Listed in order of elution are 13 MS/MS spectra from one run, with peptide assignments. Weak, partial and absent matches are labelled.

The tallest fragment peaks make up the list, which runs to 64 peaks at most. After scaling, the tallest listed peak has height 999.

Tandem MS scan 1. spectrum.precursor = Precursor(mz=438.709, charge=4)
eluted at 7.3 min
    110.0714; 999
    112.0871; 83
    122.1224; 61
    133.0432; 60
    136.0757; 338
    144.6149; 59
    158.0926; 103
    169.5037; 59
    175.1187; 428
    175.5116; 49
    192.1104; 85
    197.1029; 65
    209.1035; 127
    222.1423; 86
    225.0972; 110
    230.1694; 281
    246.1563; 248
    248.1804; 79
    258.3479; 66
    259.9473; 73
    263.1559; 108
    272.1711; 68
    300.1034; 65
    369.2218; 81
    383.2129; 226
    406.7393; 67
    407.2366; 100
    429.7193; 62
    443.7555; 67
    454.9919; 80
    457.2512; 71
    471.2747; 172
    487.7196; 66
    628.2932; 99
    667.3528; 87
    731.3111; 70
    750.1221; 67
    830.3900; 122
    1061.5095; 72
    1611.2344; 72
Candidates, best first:
1. (tmt)-M(ox)ASYSHTTNMHAR - moderate
Observed mass: 1750.807 Da
What each peak is: y1 +R 175.1187; y2 +A 246.1563; y3 +H 383.2129; y3^2 192.1104; y5 +NM 628.2932; y7 +TT 830.3900; y1-NH3 158.0926; b3-CH4SO 471.2747; int SH-CO 197.1029; int HA 209.1035; int SH 225.0972; H immonium 110.0714; R-NH3 immonium 112.0871; Y immonium 136.0757; cleaved tag 230.1694

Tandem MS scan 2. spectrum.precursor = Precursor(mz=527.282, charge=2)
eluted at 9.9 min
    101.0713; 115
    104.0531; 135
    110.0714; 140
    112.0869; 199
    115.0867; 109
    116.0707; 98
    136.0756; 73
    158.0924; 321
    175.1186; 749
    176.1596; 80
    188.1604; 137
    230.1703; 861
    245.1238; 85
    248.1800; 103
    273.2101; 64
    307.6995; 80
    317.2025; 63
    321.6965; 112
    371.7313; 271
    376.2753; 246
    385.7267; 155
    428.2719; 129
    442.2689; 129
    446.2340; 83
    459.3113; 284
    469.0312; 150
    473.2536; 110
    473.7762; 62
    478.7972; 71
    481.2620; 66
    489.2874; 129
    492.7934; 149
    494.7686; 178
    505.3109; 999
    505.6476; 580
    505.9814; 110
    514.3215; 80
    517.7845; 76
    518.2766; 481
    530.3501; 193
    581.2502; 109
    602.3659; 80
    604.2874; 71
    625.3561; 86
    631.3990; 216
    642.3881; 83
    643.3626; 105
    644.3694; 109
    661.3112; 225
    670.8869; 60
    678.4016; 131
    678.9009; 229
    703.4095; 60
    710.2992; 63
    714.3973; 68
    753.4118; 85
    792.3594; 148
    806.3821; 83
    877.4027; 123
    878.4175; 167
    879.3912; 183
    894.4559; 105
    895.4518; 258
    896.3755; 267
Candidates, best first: no reliable match
Observed mass: 1052.549 Da

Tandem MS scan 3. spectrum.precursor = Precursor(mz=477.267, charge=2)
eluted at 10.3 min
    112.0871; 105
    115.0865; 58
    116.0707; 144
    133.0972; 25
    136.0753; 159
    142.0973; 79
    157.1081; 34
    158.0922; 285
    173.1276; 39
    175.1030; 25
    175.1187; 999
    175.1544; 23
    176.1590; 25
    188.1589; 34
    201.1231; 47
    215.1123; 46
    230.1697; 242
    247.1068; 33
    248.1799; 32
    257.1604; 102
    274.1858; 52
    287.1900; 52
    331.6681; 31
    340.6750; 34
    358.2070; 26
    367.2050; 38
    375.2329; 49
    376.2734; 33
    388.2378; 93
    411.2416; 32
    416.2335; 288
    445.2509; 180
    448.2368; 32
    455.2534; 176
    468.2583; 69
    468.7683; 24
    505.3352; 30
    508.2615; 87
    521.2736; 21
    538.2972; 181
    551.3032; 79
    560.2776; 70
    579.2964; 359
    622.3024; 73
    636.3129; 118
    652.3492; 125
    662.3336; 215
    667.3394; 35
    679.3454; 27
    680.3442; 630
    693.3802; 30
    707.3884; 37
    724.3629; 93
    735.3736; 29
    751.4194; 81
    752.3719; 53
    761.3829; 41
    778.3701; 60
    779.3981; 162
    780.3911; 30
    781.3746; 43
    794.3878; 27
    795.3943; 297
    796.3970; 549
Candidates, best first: unassigned
Observed mass: 952.519 Da

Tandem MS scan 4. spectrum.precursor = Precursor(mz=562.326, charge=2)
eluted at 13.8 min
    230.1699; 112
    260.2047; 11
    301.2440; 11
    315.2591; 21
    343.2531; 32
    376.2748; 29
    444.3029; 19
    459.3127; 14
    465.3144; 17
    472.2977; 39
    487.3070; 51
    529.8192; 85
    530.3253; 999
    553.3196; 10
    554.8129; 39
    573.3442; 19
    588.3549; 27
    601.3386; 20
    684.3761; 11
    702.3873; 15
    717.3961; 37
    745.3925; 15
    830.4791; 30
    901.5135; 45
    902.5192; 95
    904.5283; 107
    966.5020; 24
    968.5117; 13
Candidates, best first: unassigned
Observed mass: 1122.637 Da

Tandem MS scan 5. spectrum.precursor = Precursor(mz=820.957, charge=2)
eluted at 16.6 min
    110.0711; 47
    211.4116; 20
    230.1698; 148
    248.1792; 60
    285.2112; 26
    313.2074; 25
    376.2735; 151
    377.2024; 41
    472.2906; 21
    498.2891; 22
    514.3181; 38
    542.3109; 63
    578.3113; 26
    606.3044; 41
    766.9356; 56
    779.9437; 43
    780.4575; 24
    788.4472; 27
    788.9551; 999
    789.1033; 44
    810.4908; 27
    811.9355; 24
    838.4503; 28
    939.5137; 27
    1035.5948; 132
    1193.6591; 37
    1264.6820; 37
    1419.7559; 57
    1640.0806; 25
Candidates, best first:
1. (tmt)-M(ox)AGTPGAATYVK(tmt) - moderate
Observed mass: 1639.899 Da
What each peak is: y1 +K(tmt) 376.2735; y5 810.4908; y8 +PGA 1035.5948; y10 +GT 1193.6591; y11 +A 1264.6820; b1 +(tmt)-M(ox) 377.2024; b4 +AGT 606.3044; b4-CH4SO 542.3109; b8-CH4SO 838.4503; a4 578.3113; parent-CH4SO^2 788.9551; parent-H2O^2 811.9355; cleaved tag 230.1698

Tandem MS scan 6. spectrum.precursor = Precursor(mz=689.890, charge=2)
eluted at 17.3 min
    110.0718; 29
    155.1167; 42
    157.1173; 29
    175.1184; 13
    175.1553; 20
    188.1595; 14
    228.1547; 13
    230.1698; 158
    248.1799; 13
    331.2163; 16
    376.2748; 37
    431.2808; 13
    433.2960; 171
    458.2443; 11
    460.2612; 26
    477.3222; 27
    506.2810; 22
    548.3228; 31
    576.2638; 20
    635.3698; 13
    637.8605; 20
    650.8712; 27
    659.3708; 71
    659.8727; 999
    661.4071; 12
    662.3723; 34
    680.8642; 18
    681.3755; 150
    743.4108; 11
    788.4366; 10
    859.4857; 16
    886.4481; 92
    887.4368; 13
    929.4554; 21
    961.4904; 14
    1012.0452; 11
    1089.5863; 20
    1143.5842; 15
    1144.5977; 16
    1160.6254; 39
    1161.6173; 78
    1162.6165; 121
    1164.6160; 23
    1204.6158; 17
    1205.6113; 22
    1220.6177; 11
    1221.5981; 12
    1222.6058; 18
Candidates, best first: no confident match
Observed mass: 1377.765 Da

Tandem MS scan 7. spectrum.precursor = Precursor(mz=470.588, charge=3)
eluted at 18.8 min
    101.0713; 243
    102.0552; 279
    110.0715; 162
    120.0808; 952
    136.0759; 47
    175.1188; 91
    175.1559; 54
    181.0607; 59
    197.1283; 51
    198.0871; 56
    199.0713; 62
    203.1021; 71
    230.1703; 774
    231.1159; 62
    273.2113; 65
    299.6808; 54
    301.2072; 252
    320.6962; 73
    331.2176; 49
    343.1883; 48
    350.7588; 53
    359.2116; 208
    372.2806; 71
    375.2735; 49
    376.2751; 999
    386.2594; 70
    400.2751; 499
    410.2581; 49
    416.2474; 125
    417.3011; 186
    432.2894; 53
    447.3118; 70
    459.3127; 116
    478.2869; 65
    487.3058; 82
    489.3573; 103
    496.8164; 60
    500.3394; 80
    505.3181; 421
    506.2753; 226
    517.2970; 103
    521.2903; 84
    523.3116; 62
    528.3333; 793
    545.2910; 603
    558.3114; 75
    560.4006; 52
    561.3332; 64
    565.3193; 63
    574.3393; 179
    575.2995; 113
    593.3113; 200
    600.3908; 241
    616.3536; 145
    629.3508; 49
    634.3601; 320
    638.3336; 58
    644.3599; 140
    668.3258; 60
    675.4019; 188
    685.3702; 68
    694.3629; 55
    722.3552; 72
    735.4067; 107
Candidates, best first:
1. (tmt)-WEVQDM(ox)K(tmt) - moderate
Observed mass: 1408.742 Da
What each peak is: y1 +K(tmt) 376.2751; y2 +M(ox) 523.3116; y3 +D 638.3336; b1 +(tmt)-W 416.2474; b2 +E 545.2910; b3 +V 644.3599; y2-CH4SO 459.3127; y3-CH4SO 574.3393; a2 517.2970; Q immonium 101.0713; E immonium 102.0552; cleaved tag 230.1703

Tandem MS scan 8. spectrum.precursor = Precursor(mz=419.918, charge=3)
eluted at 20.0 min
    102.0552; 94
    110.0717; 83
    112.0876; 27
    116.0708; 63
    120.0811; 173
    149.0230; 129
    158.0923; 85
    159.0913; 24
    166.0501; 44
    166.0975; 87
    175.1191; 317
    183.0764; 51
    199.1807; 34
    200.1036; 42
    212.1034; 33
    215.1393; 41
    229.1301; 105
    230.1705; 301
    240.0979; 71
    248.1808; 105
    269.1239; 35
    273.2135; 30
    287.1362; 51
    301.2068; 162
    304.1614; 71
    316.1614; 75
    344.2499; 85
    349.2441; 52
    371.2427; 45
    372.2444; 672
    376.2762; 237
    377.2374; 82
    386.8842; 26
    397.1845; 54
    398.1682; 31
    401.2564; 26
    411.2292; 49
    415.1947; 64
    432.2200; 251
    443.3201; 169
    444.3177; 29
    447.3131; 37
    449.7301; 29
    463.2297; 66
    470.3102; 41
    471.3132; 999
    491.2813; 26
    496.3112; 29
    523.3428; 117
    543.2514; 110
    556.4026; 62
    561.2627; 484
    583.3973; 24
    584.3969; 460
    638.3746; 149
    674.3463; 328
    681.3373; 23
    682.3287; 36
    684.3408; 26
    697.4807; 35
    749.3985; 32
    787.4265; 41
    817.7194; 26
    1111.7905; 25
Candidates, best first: unassigned
Observed mass: 1256.732 Da

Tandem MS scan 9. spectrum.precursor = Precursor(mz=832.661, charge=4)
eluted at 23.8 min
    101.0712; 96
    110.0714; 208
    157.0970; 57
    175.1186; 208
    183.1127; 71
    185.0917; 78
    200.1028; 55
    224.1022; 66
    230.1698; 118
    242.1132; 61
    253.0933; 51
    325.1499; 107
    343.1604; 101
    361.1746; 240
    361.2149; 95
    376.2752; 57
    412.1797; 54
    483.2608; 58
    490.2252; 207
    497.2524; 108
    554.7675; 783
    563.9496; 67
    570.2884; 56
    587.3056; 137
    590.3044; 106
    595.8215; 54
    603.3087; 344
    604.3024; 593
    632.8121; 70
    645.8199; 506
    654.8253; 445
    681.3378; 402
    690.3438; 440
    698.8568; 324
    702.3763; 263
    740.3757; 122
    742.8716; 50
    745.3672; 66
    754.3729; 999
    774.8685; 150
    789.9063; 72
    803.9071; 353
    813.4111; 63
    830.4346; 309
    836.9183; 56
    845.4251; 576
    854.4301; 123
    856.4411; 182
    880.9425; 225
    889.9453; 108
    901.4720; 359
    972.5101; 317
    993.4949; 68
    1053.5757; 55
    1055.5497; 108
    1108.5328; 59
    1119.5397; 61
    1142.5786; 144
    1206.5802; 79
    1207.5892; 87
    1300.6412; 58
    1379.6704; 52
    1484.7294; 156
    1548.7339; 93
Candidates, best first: unassigned
Observed mass: 3326.615 Da

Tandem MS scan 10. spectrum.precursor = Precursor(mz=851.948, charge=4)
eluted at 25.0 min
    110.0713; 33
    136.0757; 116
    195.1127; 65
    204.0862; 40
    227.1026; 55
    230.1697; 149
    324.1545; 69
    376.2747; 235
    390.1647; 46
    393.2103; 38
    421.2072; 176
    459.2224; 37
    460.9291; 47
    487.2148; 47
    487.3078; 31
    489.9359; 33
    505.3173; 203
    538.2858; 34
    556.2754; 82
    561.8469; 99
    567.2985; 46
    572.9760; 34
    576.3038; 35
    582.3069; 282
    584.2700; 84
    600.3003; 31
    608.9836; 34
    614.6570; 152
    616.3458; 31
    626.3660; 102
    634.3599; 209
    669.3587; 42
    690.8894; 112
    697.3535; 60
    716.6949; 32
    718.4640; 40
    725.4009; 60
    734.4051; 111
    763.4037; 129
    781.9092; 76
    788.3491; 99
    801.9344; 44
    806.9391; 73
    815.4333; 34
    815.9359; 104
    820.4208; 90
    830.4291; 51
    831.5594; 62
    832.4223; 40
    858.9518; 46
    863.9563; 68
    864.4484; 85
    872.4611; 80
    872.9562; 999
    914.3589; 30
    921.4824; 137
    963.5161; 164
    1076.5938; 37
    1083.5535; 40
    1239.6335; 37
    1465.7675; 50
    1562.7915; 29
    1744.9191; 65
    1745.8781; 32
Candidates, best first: none found
Observed mass: 3403.763 Da

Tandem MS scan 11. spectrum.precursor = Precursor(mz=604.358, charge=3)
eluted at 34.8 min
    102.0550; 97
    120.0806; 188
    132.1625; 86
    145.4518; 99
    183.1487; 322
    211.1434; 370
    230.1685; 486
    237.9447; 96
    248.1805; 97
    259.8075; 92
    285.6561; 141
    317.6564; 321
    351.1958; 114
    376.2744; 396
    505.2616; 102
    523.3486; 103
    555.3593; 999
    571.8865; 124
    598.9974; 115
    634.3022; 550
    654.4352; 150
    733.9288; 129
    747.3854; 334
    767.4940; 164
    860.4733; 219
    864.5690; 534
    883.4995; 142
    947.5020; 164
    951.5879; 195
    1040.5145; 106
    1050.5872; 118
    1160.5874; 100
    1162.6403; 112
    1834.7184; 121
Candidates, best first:
1. (tmt)-QM(ox)ELLSPLVPLLGR - high
Chemical formula: C79[13C]4H144N19[15N]O22S; Observed mass: 1810.052 Da
What each peak is: y5 555.3593; y6 +V 654.4352; y8 +PL 864.5690; y9 +S 951.5879; b2 +(tmt)-QM(ox) 505.2616; b3 +E 634.3022; b4 +L 747.3854; b5 +L 860.4733; b6 +S 947.5020; b6-CH4SO 883.4995; int PL-CO 183.1487; int PL 211.1434; E immonium 102.0550; cleaved tag 230.1685

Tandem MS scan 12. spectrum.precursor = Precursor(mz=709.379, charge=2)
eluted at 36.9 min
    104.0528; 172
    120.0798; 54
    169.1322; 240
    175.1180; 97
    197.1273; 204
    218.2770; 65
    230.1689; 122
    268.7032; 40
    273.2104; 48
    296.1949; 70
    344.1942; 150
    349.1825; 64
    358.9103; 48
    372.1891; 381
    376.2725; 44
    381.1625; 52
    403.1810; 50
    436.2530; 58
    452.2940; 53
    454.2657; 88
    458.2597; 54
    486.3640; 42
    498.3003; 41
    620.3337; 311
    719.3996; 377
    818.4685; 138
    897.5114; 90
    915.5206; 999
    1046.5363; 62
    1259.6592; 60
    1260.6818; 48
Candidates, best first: unassigned
Observed mass: 1416.743 Da

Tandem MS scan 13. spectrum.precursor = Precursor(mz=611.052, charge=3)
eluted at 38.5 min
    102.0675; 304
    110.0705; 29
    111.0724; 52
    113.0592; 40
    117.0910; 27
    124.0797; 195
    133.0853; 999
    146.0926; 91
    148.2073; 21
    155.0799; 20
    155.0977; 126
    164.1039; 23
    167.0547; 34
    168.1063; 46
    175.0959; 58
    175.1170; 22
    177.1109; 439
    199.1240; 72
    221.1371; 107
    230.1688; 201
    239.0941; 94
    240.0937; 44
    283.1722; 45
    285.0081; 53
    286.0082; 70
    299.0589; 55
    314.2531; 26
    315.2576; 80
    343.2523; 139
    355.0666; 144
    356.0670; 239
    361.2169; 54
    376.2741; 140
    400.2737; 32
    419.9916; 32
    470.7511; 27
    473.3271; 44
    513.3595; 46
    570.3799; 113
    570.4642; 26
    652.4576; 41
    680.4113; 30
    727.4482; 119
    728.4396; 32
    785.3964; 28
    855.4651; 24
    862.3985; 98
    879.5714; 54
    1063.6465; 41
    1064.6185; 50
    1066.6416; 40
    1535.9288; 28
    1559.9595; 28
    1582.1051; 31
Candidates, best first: unknown
Observed mass: 1830.134 Da

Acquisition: Source organism: Gallus gallus. The enzyme used for digestion was trypsin. Fragment spectra were generated by HCD and measured on Q Exactive Plus.